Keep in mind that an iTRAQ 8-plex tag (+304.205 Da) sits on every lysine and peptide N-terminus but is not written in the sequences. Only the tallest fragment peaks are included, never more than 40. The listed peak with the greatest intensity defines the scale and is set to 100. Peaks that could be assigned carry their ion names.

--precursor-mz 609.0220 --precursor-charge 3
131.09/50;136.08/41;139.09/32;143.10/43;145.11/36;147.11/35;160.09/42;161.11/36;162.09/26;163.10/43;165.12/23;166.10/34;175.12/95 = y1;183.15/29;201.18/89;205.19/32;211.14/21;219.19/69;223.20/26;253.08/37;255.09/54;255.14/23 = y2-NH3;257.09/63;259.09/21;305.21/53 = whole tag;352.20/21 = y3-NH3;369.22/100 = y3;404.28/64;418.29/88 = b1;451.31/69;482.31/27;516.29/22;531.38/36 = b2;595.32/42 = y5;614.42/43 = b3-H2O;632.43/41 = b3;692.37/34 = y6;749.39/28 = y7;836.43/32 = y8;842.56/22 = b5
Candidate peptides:
- LITPLFSGPPEPPR [99%]
Elemental formula: C79[13C]7H137N20[15N]O22
Calculated monoisotopic mass: 1824.0452 Da
Matched intensity: 38%
Bonds covered: 10 of 13
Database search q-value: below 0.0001
Species: Acanthochromis polyacanthus
Neutral mass: 1824.044 Da
Order not shown by the fragments: P4-L5, P10-E11

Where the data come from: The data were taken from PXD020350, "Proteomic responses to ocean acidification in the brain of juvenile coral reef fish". organism=Acanthochromis polyacanthus. The sample: material: whole brain; time: juvenile, 5 weeks old; extract: protein, tryptic peptides, SCX fractionated; mixed channels: control and elevated CO2 (short-term, long-term, inter-generational) for sensitive and tolerant parental phenotypes. The enzyme used for digestion was trypsin. Spectra were acquired on Q Exactive HF.